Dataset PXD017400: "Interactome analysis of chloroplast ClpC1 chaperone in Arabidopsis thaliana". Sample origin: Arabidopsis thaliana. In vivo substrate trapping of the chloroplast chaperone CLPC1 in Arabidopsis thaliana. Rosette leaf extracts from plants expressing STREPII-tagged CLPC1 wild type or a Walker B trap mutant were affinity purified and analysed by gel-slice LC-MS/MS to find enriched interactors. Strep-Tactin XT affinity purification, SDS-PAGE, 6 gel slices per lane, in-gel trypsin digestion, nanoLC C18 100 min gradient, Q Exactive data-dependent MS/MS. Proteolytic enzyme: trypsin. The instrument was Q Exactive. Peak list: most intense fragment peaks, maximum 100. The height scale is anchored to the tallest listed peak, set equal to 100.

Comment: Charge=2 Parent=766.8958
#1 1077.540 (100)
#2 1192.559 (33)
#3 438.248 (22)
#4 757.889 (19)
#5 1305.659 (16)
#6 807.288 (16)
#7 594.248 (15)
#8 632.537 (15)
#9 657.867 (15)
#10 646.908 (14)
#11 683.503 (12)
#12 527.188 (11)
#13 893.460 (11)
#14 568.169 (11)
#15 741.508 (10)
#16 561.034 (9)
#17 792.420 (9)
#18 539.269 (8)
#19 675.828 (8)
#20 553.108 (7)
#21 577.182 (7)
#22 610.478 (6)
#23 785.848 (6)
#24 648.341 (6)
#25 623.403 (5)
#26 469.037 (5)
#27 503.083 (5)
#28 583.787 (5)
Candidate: QVIDPSTSTSQEIK
Posterior probability: 90%
Error: +2.7 ppm
Explained intensity: 48%
Neutral mass: 1531.777 Da
Fragment assignments:
539.269 y10(2+)
757.889 prec-H2O(2+)
792.420 y7
893.460 y8
1077.540 y10
1192.559 y11
1305.659 y12